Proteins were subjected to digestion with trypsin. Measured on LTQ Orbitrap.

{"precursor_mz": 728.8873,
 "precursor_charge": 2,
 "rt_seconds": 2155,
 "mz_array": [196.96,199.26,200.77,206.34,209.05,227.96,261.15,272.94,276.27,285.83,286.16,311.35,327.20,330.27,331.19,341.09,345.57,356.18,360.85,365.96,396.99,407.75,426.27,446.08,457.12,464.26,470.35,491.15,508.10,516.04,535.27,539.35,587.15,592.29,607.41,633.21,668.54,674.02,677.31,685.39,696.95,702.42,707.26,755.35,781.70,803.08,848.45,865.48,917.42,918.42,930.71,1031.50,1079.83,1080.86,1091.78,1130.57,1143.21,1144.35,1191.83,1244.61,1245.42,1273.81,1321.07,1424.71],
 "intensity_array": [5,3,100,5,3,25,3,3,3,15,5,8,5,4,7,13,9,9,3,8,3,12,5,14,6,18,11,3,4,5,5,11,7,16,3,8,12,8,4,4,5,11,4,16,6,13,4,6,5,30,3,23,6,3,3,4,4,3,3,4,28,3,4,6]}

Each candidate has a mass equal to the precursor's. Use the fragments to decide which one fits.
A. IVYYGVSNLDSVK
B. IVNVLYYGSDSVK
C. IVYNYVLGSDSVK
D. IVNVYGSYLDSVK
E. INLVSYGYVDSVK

Answer: B
Matching the b and y ions to the spectrum gives 1 for A, 12 for B, 4 for C, 5 for D and 0 for E.

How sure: 0.99
Assigned peaks: 918.42 y8 | 1031.50 y9 | 592.29 y6 | 755.35 y7 | 539.35 b5 | 702.42 b6 | 865.48 b7 | 426.27 b4 | 535.27 y5 | 327.20 b3 | 685.39 b6-NH3 | 1244.61 y11 | 1130.57 y10 | 848.45 b7-NH3